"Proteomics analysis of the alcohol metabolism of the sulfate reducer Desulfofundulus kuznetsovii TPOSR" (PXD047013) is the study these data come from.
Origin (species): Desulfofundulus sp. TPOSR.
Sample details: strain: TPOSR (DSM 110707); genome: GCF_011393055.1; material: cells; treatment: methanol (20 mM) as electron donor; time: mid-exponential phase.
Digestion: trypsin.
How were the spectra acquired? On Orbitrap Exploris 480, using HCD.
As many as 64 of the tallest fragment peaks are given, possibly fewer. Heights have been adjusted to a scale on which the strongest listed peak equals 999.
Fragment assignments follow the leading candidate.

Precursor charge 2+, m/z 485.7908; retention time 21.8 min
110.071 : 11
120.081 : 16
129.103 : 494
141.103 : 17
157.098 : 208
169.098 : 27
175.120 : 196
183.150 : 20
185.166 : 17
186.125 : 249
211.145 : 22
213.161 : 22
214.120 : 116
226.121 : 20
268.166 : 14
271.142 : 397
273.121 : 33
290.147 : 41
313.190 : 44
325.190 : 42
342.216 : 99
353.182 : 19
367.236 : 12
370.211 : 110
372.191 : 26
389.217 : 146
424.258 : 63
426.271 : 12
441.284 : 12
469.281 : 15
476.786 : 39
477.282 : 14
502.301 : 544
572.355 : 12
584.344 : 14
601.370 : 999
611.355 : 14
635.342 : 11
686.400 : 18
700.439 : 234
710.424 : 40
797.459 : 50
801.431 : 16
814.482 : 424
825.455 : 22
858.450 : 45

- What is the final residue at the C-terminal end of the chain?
  Arginine, written R.

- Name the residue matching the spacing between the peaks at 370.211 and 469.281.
  The gap is 99.070, which matches valine (V), residue mass 99.068.

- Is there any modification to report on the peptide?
  No, nothing to report.

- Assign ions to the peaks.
  601.370 [y_5], 502.301 [y_4], 129.103 [a_2], 814.482 [y_7], 271.142 [b_3], 186.125 [internal VN-CO], 700.439 [y_6], 157.098 [b_2], 175.120 [y_1], 389.217 [y_3], 214.120 [internal VN], 370.211 [b_4], 342.216 [a_4], 797.459 [y_7-NH3], 313.190 [internal VNV], 290.147 [y_2], 476.786 [parent-H2O++], 273.121 [y_2-NH3], 372.191 [y_3-NH3], 213.161 [internal VL], 353.182 [b_4-NH3], 185.166 [internal VL-CO], 469.281 [b_5], 584.344 [y_5-NH3], 477.282 [parent-NH3++], 441.284 [a_5], 426.271 [internal NVVL]

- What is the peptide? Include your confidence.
  GVNVVLVDR
Reliability: 99%
Close rivals: -

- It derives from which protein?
  Predicted Fe-Mo cluster-binding protein, NifX family (SAMN02745219_02244, A0A1M6I8A3, Desulfofundulus thermosubterraneus), residues 62 to 70.